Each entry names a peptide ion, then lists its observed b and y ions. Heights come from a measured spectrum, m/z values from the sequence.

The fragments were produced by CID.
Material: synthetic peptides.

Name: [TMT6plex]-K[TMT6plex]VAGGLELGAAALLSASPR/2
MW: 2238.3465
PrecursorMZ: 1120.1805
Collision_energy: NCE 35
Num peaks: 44
359.204 4 y3
443.261 1 y9 2+
478.780 4 y10 2+
517.273 11 y5
587.428 91 b1
630.357 12 y6
642.408 17 b9 2+
677.927 20 b10 2+
684.896 4 y14 2+
686.497 48 b2
713.407 49 y15 2+
741.917 3 y16 2+
743.441 12 y7
748.964 72 b12 2+
757.534 39 b3
777.436 4 y17 2+
805.506 27 b13 2+
814.555 35 b4
826.970 4 y18 2+
862.048 16 b14 2+
871.577 24 b5
885.515 28 y9
941.082 8 b16 2+
956.552 28 y10
984.661 55 b6
1013.574 59 y11
1033.125 21 b18 2+
1113.703 8 b7
1126.658 48 y12
1226.787 33 b8
1255.700 32 y13
1283.809 13 b9
1354.846 24 b10
1368.785 16 y14
1425.883 49 b11
1482.828 89 y16
1496.920 23 b12
1553.865 96 y17
1610.004 24 b13
1652.933 100 y18
1723.088 20 b14
1810.120 8 b15
1881.157 9 b16
1968.189 12 b17

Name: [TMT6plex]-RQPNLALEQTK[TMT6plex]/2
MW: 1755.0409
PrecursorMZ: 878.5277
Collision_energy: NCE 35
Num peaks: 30
376.276 30 y1
386.271 30 b1
455.277 5 b6 2+
459.777 3 y6 2+
477.323 20 y2
511.819 3 b7 2+
514.330 15 b2
516.319 1 y7 2+
573.340 3 y8 2+
576.340 8 b8 2+
605.382 60 y3
611.383 2 b3
621.866 2 y9 2+
640.370 10 b9 2+
685.896 3 y10 2+
690.893 7 b10 2+
725.426 14 b4
734.425 32 y4
838.510 23 b5
847.509 100 y5
909.547 17 b6
918.546 30 y6
1022.631 27 b7
1031.630 15 y7
1145.673 4 y8
1151.673 79 b8
1242.725 62 y9
1279.732 22 b9
1370.784 31 y10
1380.780 21 b10

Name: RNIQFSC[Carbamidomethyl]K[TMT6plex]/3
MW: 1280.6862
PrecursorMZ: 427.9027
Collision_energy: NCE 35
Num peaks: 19
256.651 10 b4 2+
268.657 35 y2 2+
271.151 2 b2
312.173 43 y3 2+
330.185 17 b5 2+
373.701 100 b6 2+
376.276 58 y1
384.235 13 b3
385.707 47 y4 2+
449.736 3 y5 2+
453.716 22 b7 2+
506.278 2 y6 2+
512.294 43 b4
536.306 75 y2
563.300 3 y7 2+
623.338 20 y3
659.362 30 b5
746.394 10 b6
770.407 5 y4

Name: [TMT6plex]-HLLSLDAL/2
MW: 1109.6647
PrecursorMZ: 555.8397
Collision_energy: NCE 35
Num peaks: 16
203.139 1 y2
318.166 2 y3
340.718 2 b4 2+
367.229 1 b1
397.260 2 b5 2+
431.250 1 y4
454.774 53 b6 2+
480.313 3 b2
490.292 100 b7 2+
518.282 3 y5
593.397 9 b3
631.366 1 y6
680.429 4 b4
793.513 6 b5
908.540 4 b6
979.577 2 b7

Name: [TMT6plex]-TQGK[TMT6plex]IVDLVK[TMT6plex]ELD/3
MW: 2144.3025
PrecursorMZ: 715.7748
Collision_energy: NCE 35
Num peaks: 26
331.218 3 b1
437.282 12 b4 2+
459.276 2 b2
493.824 17 b5 2+
516.298 3 b3
530.808 11 y7 2+
543.358 20 b6 2+
600.871 100 b7 2+
636.884 1 y9 2+
657.413 26 b8 2+
733.429 12 y4
815.513 2 y10 2+
832.498 8 y5
844.024 9 y11 2+
873.556 3 b4
885.576 2 b10 2+
908.053 14 y12 2+
945.582 41 y6
950.098 5 b11 2+
986.640 13 b5
1060.609 11 y7
1085.708 3 b6
1159.677 5 y8
1200.735 3 b7
1272.761 4 y9
1412.888 1 b9